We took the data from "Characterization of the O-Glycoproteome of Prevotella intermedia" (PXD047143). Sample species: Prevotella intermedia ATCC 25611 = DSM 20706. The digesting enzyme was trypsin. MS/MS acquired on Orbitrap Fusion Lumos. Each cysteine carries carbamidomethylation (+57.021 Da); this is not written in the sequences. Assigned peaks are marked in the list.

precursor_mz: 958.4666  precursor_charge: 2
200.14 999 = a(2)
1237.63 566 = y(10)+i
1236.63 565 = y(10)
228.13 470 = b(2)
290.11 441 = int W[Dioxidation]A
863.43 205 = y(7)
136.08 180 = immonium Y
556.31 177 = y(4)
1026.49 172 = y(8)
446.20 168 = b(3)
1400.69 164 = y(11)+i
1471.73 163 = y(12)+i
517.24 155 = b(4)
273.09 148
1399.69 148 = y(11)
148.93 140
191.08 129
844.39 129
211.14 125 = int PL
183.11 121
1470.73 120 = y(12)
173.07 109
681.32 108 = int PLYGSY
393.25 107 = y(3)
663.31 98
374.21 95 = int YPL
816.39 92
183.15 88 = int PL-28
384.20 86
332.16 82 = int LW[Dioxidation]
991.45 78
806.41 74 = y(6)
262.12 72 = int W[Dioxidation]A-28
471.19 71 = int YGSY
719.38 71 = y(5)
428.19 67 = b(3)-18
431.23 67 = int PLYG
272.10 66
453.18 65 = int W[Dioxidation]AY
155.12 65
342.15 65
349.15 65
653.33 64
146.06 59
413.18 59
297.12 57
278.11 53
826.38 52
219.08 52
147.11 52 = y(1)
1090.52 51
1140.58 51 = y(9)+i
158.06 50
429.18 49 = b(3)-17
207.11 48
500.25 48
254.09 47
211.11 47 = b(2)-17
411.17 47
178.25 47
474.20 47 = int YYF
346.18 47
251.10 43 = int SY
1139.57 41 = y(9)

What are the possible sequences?
NLW[Dioxidation]AYPLYGSYYFVK
Confidence in the match: strong

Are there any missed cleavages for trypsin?
None present.